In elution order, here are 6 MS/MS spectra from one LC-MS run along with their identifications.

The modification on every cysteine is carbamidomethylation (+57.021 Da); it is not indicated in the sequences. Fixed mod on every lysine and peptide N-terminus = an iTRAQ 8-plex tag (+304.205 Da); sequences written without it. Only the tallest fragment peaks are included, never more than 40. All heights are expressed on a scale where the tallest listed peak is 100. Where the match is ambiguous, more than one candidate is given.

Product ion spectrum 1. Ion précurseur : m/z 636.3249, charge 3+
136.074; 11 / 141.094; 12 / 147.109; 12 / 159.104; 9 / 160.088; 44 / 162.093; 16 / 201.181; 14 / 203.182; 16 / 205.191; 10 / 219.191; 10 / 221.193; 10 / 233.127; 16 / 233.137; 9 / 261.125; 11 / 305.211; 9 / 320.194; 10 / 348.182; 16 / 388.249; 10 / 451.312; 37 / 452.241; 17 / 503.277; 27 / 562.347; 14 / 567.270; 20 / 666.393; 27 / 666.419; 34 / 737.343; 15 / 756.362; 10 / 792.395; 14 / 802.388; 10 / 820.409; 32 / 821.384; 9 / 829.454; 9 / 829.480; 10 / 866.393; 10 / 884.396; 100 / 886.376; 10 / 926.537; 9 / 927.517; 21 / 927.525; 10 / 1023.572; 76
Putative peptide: M(ox)DSTEPPYSQK
Confidence: very strong, 99%
Modified residues: oxidation on M1; Monoisotopic mass: 1905.9604 Da; Precursor error: -3.9 ppm; Organism: Mus musculus; Measured neutral mass: 1905.953 Da
Peak annotations:
136.074; 11 "imm(Y)" / 141.094; 12 "unassigned" / 147.109; 12 "unassigned" / 159.104; 9 "unassigned" / 160.088; 44 "unassigned" / 162.093; 16 "unassigned" / 201.181; 14 "unassigned" / 203.182; 16 "unassigned" / 205.191; 10 "unassigned" / 219.191; 10 "unassigned" / 221.193; 10 "unassigned" / 233.127; 16 "int PY-CO" / 233.137; 9 "unassigned" / 261.125; 11 "int PY" / 305.211; 9 "whole tag" / 320.194; 10 "unassigned" / 348.182; 16 "unassigned" / 388.249; 10 "unassigned" / 451.312; 37 "y1" / 452.241; 17 "b1" / 503.277; 27 "b2-CH4SO" / 562.347; 14 "y2-NH3" / 567.270; 20 "b2" / 666.393; 27 "unassigned" / 666.419; 34 "y3" / 737.343; 15 "b4-H2O" / 756.362; 10 "unassigned" / 792.395; 14 "unassigned" / 802.388; 10 "unassigned" / 820.409; 32 "unassigned" / 821.384; 9 "unassigned" / 829.454; 9 "unassigned" / 829.480; 10 "y4" / 866.393; 10 "b5-H2O" / 884.396; 100 "b5" / 886.376; 10 "unassigned" / 926.537; 9 "y5" / 927.517; 21 "unassigned" / 927.525; 10 "unassigned" / 1023.572; 76 "y6"

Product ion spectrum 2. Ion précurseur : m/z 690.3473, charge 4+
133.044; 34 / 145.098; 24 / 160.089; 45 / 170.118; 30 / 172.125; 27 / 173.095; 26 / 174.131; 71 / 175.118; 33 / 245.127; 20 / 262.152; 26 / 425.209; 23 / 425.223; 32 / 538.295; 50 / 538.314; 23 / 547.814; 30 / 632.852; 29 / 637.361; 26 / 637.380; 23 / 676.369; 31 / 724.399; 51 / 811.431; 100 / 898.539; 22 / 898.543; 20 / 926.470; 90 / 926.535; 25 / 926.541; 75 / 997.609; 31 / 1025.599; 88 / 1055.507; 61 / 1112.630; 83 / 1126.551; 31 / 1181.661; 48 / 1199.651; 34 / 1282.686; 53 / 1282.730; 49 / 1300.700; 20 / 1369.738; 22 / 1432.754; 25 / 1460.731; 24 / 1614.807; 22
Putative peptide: ERPAPAVSSTCATAEDSSVLYSR
Confidence: very strong, 99%
Modified residues: only the fixed ones; Monoisotopic mass: 2757.3546 Da; Precursor error: +2.0 ppm; Organism: Mus musculus; Measured neutral mass: 2757.360 Da
Peak annotations:
133.044; 34 "imm(C(cam))" / 145.098; 24 "unassigned" / 160.089; 45 "unassigned" / 170.118; 30 "unassigned" / 172.125; 27 "unassigned" / 173.095; 26 "unassigned" / 174.131; 71 "unassigned" / 175.118; 33 "y1" / 245.127; 20 "y2-NH3" / 262.152; 26 "y2" / 425.209; 23 "y3" / 425.223; 32 "unassigned" / 538.295; 50 "y4" / 538.314; 23 "unassigned" / 547.814; 30 "b8-H2O^2+" / 632.852; 29 "unassigned" / 637.361; 26 "y5" / 637.380; 23 "unassigned" / 676.369; 31 "unassigned" / 724.399; 51 "y6" / 811.431; 100 "y7" / 898.539; 22 "a6" / 898.543; 20 "unassigned" / 926.470; 90 "y8" / 926.535; 25 "b6" / 926.541; 75 "unassigned" / 997.609; 31 "a7" / 1025.599; 88 "b7" / 1055.507; 61 "y9" / 1112.630; 83 "b8" / 1126.551; 31 "y10" / 1181.661; 48 "b9-H2O" / 1199.651; 34 "b9" / 1282.686; 53 "b10-H2O" / 1282.730; 49 "unassigned" / 1300.700; 20 "b10" / 1369.738; 22 "unassigned" / 1432.754; 25 "a11" / 1460.731; 24 "b11" / 1614.807; 22 "b13-H2O"

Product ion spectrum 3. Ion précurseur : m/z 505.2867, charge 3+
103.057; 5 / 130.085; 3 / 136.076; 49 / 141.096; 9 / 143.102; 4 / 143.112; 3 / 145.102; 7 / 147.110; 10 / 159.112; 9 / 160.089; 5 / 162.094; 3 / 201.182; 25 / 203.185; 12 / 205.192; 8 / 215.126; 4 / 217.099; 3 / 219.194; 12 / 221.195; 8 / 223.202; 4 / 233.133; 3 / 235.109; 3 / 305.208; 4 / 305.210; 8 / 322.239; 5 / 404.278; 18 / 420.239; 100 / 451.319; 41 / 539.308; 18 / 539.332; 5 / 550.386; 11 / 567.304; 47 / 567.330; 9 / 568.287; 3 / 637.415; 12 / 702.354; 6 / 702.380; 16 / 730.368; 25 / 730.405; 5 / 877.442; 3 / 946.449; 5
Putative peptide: DFYFSVK
Confidence: very strong, 99%
Modified residues: only the fixed ones; Monoisotopic mass: 1512.8438 Da; Precursor error: -3.6 ppm; Organism: Mus musculus; Measured neutral mass: 1512.838 Da
Peak annotations:
103.057; 5 "unassigned" / 130.085; 3 "unassigned" / 136.076; 49 "imm(Y)" / 141.096; 9 "unassigned" / 143.102; 4 "unassigned" / 143.112; 3 "unassigned" / 145.102; 7 "unassigned" / 147.110; 10 "unassigned" / 159.112; 9 "unassigned" / 160.089; 5 "unassigned" / 162.094; 3 "unassigned" / 201.182; 25 "unassigned" / 203.185; 12 "unassigned" / 205.192; 8 "unassigned" / 215.126; 4 "unassigned" / 217.099; 3 "int FS-H2O" / 219.194; 12 "unassigned" / 221.195; 8 "unassigned" / 223.202; 4 "unassigned" / 233.133; 3 "unassigned" / 235.109; 3 "int FS" / 305.208; 4 "unassigned" / 305.210; 8 "whole tag" / 322.239; 5 "unassigned" / 404.278; 18 "unassigned" / 420.239; 100 "b1" / 451.319; 41 "y1" / 539.308; 18 "a2" / 539.332; 5 "unassigned" / 550.386; 11 "y2" / 567.304; 47 "b2" / 567.330; 9 "unassigned" / 568.287; 3 "unassigned" / 637.415; 12 "y3" / 702.354; 6 "unassigned" / 702.380; 16 "a3" / 730.368; 25 "b3" / 730.405; 5 "unassigned" / 877.442; 3 "b4" / 946.449; 5 "b5-H2O"

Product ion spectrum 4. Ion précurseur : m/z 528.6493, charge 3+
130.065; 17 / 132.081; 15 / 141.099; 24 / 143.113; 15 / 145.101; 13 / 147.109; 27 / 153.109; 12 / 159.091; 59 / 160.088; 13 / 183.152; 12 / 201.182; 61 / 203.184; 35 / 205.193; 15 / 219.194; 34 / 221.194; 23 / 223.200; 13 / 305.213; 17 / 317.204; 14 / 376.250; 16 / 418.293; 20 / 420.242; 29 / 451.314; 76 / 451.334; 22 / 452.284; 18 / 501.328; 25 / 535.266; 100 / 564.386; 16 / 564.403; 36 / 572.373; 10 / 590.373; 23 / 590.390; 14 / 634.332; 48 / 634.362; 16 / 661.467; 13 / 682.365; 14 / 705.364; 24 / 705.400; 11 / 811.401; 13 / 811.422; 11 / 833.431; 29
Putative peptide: LTAVESDLK
Confidence: very strong, 98%
Modified residues: only the fixed ones; Monoisotopic mass: 1582.9391 Da; Precursor error: -8.2 ppm; Organism: Mus musculus; Measured neutral mass: 1582.926 Da
Peak annotations:
130.065; 17 "unassigned" / 132.081; 15 "unassigned" / 141.099; 24 "unassigned" / 143.113; 15 "unassigned" / 145.101; 13 "unassigned" / 147.109; 27 "unassigned" / 153.109; 12 "unassigned" / 159.091; 59 "unassigned" / 160.088; 13 "unassigned" / 183.152; 12 "unassigned" / 201.182; 61 "unassigned" / 203.184; 35 "unassigned" / 205.193; 15 "unassigned" / 219.194; 34 "unassigned" / 221.194; 23 "unassigned" / 223.200; 13 "unassigned" / 305.213; 17 "whole tag" / 317.204; 14 "unassigned" / 376.250; 16 "unassigned" / 418.293; 20 "b1" / 420.242; 29 "unassigned" / 451.314; 76 "y1" / 451.334; 22 "unassigned" / 452.284; 18 "unassigned" / 501.328; 25 "b2-H2O" / 535.266; 100 "unassigned" / 564.386; 16 "unassigned" / 564.403; 36 "y2" / 572.373; 10 "b3-H2O" / 590.373; 23 "b3" / 590.390; 14 "unassigned" / 634.332; 48 "unassigned" / 634.362; 16 "unassigned" / 661.467; 13 "unassigned" / 682.365; 14 "unassigned" / 705.364; 24 "unassigned" / 705.400; 11 "unassigned" / 811.401; 13 "unassigned" / 811.422; 11 "unassigned" / 833.431; 29 "unassigned"

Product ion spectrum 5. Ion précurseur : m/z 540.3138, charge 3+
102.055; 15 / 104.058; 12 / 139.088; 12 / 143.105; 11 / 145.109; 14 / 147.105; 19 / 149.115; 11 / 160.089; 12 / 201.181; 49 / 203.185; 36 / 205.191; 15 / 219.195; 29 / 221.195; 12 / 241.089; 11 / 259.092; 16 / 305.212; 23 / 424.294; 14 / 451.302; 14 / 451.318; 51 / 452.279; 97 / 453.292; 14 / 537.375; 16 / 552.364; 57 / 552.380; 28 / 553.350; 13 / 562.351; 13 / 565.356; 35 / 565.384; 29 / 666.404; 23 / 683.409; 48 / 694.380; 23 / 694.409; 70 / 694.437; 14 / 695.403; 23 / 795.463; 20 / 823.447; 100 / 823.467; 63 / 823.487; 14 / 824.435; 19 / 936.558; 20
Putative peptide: FLEEIMTK
Confidence: very strong, 99%
Modified residues: only the fixed ones; Monoisotopic mass: 1617.9261 Da; Precursor error: -4.1 ppm; Organism: Mus musculus; Measured neutral mass: 1617.920 Da
Peak annotations:
102.055; 15 "imm(E)" / 104.058; 12 "unassigned" / 139.088; 12 "unassigned" / 143.105; 11 "unassigned" / 145.109; 14 "unassigned" / 147.105; 19 "unassigned" / 149.115; 11 "unassigned" / 160.089; 12 "unassigned" / 201.181; 49 "unassigned" / 203.185; 36 "unassigned" / 205.191; 15 "unassigned" / 219.195; 29 "unassigned" / 221.195; 12 "unassigned" / 241.089; 11 "unassigned" / 259.092; 16 "int EE" / 305.212; 23 "whole tag" / 424.294; 14 "unassigned" / 451.302; 14 "unassigned" / 451.318; 51 "y1" / 452.279; 97 "b1" / 453.292; 14 "unassigned" / 537.375; 16 "a2" / 552.364; 57 "y2" / 552.380; 28 "unassigned" / 553.350; 13 "unassigned" / 562.351; 13 "unassigned" / 565.356; 35 "b2" / 565.384; 29 "unassigned" / 666.404; 23 "a3" / 683.409; 48 "y3" / 694.380; 23 "unassigned" / 694.409; 70 "b3" / 694.437; 14 "unassigned" / 695.403; 23 "unassigned" / 795.463; 20 "unassigned" / 823.447; 100 "b4" / 823.467; 63 "unassigned" / 823.487; 14 "unassigned" / 824.435; 19 "unassigned" / 936.558; 20 "unassigned"

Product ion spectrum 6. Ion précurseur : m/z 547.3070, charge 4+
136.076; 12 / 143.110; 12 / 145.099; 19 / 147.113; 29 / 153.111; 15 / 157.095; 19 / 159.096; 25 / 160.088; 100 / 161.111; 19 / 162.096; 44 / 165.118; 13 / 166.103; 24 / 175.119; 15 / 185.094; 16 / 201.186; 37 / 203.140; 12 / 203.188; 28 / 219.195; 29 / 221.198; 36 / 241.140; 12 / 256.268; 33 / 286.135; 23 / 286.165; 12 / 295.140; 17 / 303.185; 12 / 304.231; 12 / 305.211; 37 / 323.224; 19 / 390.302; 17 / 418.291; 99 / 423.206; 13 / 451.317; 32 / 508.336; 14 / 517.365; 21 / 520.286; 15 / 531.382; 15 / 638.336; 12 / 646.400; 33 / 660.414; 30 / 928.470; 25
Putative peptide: IVEIVDAITTTAQSHQR
Confidence: strong, 90%
Modified residues: only the fixed ones; Monoisotopic mass: 2185.2009 Da; Precursor error: -0.9 ppm; Organism: Mus musculus; Measured neutral mass: 2185.199 Da
Peak annotations:
136.076; 12 "unassigned" / 143.110; 12 "unassigned" / 145.099; 19 "unassigned" / 147.113; 29 "unassigned" / 153.111; 15 "unassigned" / 157.095; 19 "unassigned" / 159.096; 25 "unassigned" / 160.088; 100 "unassigned" / 161.111; 19 "unassigned" / 162.096; 44 "unassigned" / 165.118; 13 "unassigned" / 166.103; 24 "unassigned" / 175.119; 15 "y1" / 185.094; 16 "unassigned" / 201.186; 37 "unassigned" / 203.140; 12 "unassigned" / 203.188; 28 "unassigned" / 219.195; 29 "unassigned" / 221.198; 36 "unassigned" / 241.140; 12 "unassigned" / 256.268; 33 "unassigned" / 286.135; 23 "unassigned" / 286.165; 12 "unassigned" / 295.140; 17 "unassigned" / 303.185; 12 "unassigned" / 304.231; 12 "unassigned" / 305.211; 37 "whole tag" / 323.224; 19 "unassigned" / 390.302; 17 "a1" / 418.291; 99 "b1" / 423.206; 13 "y3-NH3" / 451.317; 32 "unassigned" / 508.336; 14 "unassigned" / 517.365; 21 "b2" / 520.286; 15 "unassigned" / 531.382; 15 "unassigned" / 638.336; 12 "unassigned" / 646.400; 33 "b3" / 660.414; 30 "unassigned" / 928.470; 25 "y8"

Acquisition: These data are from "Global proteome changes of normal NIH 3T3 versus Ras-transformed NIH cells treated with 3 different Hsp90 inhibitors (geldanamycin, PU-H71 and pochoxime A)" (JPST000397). Organism(s): Mus musculus. The enzyme used for digestion was trypsin. Mass spectrometer: TripleTOF 5600.